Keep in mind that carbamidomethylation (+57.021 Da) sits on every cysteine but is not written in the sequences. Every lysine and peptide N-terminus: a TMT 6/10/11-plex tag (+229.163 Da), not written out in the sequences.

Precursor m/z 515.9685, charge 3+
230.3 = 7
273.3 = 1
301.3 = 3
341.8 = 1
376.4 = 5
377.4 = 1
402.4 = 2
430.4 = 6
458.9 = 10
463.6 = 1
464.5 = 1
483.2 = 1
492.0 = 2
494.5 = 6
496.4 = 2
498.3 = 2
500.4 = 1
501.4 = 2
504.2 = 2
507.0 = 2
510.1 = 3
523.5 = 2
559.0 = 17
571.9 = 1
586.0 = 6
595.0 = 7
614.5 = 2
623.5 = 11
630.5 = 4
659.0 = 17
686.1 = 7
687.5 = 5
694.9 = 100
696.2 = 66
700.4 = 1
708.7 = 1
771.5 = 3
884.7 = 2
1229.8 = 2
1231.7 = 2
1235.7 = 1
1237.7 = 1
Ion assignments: 376.4 y1; 458.9 y6^2+; 523.5 y7^2+; 1229.8 y9; 501.4 b3; 630.5 b4; 586.0 b9^2+; 510.1 p-18^3+; 377.4 y1 iso1
First choice: SSPEEQLGIK
Confidence in the match: 0.90
Modifications: only the fixed ones; Calculated monoisotopic mass: 1544.8816 Da; Error: +1.4 ppm; Explained intensity: 11%; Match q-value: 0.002; Organism: Homo sapiens; Observed mass: 1544.884 Da

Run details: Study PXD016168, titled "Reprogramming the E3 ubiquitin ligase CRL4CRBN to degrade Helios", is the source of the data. This one is from Homo sapiens. Sample conditions: run type: fraction series; strain: Jurkat; material: cells; health: T-cell acute lymphoblastic leukemia cell line; time: 4 hours; tmt channels: vehicle (DMSO) x3, ALV1 1 µM, ALV2 1 µM; fraction: 12. The proteins had been digested by trypsin. The mass spectrometer used was Orbitrap Fusion Lumos, with CID as the fragmentation method. MS2 resolution: low (0.5 m/z tolerance).